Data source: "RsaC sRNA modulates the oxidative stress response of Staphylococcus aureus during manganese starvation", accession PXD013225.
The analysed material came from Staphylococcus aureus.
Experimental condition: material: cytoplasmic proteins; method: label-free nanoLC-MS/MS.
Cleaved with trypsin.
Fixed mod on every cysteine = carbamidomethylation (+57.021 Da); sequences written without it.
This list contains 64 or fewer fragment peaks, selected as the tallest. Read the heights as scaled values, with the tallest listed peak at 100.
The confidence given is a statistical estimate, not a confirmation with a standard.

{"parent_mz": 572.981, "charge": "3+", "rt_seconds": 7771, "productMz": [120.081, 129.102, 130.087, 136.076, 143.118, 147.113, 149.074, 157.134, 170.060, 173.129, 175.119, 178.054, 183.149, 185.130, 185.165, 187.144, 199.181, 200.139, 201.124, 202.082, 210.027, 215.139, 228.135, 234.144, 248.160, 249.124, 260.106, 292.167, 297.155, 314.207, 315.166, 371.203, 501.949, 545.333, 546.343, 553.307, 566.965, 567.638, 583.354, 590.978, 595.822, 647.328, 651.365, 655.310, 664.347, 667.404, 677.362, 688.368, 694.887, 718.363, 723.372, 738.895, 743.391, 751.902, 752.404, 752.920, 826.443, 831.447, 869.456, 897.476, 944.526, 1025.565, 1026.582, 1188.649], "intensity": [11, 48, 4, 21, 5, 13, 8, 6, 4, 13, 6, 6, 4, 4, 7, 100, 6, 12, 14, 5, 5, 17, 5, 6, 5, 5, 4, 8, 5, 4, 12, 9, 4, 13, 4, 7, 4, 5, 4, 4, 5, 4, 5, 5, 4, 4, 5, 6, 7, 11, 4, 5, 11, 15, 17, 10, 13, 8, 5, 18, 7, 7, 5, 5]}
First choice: TINSLYKAGADVIHSK
Assignment confidence: 0.99
Modifications: none; Share of listed intensity explained: 64%; Backbone bonds with an ion: 11 of 15; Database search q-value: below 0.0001; Species: Staphylococcus aureus; Order not shown by the fragments: T1-I2, G9-D11, V12-I13
Peak labels:
147.113  y1+ +K
234.144  y2+ +S
371.203  y3+ +H
583.354  y5+ +VI
826.443  y8+ +GAD
897.476  y9+ +A
1025.565  y10+ +K
1188.649  y11+ +Y
651.365  y12++ +L
694.887  y13++ +S
751.902  y14++ +N
215.139  b2+ +TI
129.102  y1-H2O+
130.087  y1-NH3+
752.404  y7-NH3+
743.391  y14-NH3++
187.144  a2+
173.129  int. SL-CO
200.139  int. KA
201.124  int. SL
202.082  int. NS
228.135  int. IN
292.167  int. YK
297.155  int. INS-H2O
315.166  int. INS
136.076  immonium Y